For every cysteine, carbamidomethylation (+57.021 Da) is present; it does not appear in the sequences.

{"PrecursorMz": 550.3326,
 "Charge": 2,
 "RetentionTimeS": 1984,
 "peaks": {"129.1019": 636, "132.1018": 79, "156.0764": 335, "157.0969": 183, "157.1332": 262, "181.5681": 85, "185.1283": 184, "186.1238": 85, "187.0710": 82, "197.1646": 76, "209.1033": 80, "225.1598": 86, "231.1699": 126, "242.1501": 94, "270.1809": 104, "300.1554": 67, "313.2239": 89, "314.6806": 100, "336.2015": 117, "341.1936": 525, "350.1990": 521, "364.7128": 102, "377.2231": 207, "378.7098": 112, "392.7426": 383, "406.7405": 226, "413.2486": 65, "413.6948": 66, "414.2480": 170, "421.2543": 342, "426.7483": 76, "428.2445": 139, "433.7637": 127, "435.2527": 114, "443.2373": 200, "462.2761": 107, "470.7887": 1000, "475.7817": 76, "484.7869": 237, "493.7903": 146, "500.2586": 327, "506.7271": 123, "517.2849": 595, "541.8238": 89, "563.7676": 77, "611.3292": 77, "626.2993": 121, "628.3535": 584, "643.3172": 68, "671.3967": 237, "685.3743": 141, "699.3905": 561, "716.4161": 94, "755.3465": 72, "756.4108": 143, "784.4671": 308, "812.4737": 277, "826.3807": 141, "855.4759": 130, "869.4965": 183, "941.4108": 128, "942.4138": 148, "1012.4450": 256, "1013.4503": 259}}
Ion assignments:
y1 132.1018
y2 231.1699
AIG internal 242.1501
y3-H2O 270.1809
KAI internal 313.2239
b7++ 314.6806
b8-H2O++ 341.1936
b8++ 350.1990
b9++ 406.7405
b10++ 435.2527
b5 443.2373
b11-H2O++ 475.7817
b11++ 484.7869
b6 500.2586
p-NH3++ 541.8238
b7-NH3 611.3292
b7 628.3535
a8 671.3967
b8 699.3905
b9 812.4737
b10 869.4965
Plausible peptides: {"RASGAGKAIGVL": "99%"}
Modified residues: none
Formula: C47H86N16O14
Calculated monoisotopic mass: 1098.6509 Da
Backbone bonds with an ion: 7 of 11
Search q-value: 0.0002
From protein: ATP-dependent 6-phosphofructokinase, liver type (PFKL, P17858)
Measured neutral mass: 1098.651 Da

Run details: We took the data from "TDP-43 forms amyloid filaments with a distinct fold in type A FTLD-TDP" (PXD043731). The sample was obtained from Homo sapiens. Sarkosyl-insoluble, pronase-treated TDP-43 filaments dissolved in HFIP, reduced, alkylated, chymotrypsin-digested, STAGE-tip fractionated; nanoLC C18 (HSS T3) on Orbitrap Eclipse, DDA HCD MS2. Protease used: chymotrypsin. Instrument used: Orbitrap Eclipse. Fragmentation used: HCD.